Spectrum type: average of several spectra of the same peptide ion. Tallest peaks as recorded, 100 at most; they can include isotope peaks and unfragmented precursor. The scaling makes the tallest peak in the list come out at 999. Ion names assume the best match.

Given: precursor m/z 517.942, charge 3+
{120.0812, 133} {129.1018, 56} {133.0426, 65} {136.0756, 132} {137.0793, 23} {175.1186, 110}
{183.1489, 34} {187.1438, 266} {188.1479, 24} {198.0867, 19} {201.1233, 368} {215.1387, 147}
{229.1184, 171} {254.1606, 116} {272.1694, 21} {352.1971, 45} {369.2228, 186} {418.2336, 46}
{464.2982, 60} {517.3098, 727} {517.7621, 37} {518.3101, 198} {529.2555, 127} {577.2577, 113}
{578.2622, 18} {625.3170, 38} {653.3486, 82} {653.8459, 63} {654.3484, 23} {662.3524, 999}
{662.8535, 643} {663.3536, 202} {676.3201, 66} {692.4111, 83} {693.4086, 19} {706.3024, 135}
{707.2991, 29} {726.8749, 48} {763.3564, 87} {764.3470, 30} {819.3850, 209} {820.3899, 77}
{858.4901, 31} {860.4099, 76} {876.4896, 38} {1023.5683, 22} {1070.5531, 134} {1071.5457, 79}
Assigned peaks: 120.0812 (immonium F), 133.0426 (immonium C(cam)), 175.1186 (y1), 201.1233 (a2), 229.1184 (b2), 254.1606 (y2-H2O), 272.1694 (y2), 352.1971 (y3-NH3), 369.2228 (y3), 464.2982 (int PRPL), 529.2555 (y4), 653.3486 (y11-H2O++), 653.8459 (y11-H2O++ isotope), 654.3484 (y11-H2O++ 2nd isotope), 662.3524 (y11++), 662.8535 (y11++ isotope), 663.3536 (y11++ 2nd isotope), 676.3201 (y5), 692.4111 (b6), 693.4086 (b6 isotope), 726.8749 (y12++), 763.3564 (y6), 764.3470 (y6 isotope), 858.4901 (b8-H2O), 860.4099 (y7), 876.4896 (b8), 1023.5683 (b9), 1070.5531 (y9), 1071.5457 (y9 isotope)
Peptide call: VEPRPLPSFC[+57.0215]PPR
Confidence: 99%
Other candidates: none found
Explained intensity: 64%; From protein: Keratinocyte proline-rich protein (KPRP, Q5T749); Location: 374-386; Taxon: Homo sapiens; Residues the ladder does not order: P3-R4, P5-L6

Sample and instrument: Biological source: Homo sapiens. The fragmentation method was HCD.